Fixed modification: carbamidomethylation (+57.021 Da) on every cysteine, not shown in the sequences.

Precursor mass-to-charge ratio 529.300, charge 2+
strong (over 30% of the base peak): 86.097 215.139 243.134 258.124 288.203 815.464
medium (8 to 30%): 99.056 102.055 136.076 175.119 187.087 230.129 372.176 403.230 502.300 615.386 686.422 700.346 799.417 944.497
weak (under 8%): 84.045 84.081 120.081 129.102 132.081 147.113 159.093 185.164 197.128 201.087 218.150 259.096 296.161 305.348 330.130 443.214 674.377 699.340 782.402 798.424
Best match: LEEAIVDIR (99%)
Mods: none; Calculated mass: 1056.5815 Da; Bonds covered: 8 of 8; Protein: Eukaryotic translation initiation factor 2 subunit alpha (BJF96_g7903, A0A2J8BVP1); Order taken from the database: none
Ions assigned:
175.119 → y1
288.203 → y2
403.230 → y3
502.300 → y4
615.386 → y5
686.422 → y6
815.464 → y7
944.497 → y8
243.134 → b2
372.176 → b3
443.214 → b4
215.139 → a2
201.087 → int. EA
330.130 → int. EEA
84.045 → imm E-H2O
86.097 → imm L/I
102.055 → imm E

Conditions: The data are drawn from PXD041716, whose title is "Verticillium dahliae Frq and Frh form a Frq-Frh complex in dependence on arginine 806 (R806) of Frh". The sample analysed here came from Verticillium dahliae JR2. Recorded for this sample: strain: JR2; material: mycelium; medium: simulated xylem medium; time: 2 days; extract: GFP pull-down eluate. Digest: trypsin. What were the spectra measured on? Q Exactive HF. Peaks come from MaxQuant's processed lists, in which most multiply charged fragments are given as 1+.